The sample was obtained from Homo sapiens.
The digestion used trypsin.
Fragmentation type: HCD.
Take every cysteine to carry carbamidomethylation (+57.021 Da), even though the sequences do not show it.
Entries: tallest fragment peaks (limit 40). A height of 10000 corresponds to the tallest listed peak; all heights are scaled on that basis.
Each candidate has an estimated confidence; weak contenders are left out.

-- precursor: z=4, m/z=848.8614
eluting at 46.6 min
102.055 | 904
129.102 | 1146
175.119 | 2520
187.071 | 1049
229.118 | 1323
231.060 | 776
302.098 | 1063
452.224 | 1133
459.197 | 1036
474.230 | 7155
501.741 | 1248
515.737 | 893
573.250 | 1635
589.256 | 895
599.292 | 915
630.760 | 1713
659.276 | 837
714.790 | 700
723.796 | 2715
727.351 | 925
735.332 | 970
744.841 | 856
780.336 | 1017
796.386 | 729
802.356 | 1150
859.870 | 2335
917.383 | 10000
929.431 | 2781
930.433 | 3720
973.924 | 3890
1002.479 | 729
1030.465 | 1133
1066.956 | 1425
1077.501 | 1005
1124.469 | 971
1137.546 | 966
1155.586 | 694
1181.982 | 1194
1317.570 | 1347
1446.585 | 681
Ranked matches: {"KKEDDDGEIDDGEIDDDDLEEGEVKDPSDR": 0.99}
Molecular formula: C135H210N36O66; Share of listed intensity explained: 76%; Organism: Homo sapiens; Precursor neutral mass: 3391.416 Da; Residues the ladder does not order: E3-E8, D18-E21, G22-K25, P27-D29
Marked peaks: 917.383 is b8; 474.230 is y4; 973.924 is y17²⁺; 723.796 is b13²⁺; 175.119 is y1; 859.870 is y15²⁺; 630.760 is b11²⁺; 573.250 is b10²⁺; 229.118 is internal ID; 501.741 is y9²⁺; 1181.982 is y21²⁺; 802.356 is y14²⁺; 129.102 is b2²⁺; 1030.465 is b9; 302.098 is internal DGE; 187.071 is internal GE; 459.197 is b8²⁺; 780.336 is b14²⁺; 1124.469 is y20²⁺; 102.055 is E immonium; 589.256 is y5; 515.737 is b9²⁺; 744.841 is y13²⁺; 659.276 is b12²⁺; 231.060 is internal DD; 1002.479 is y9; 714.790 is b13-H2O²⁺; 1446.585 is b13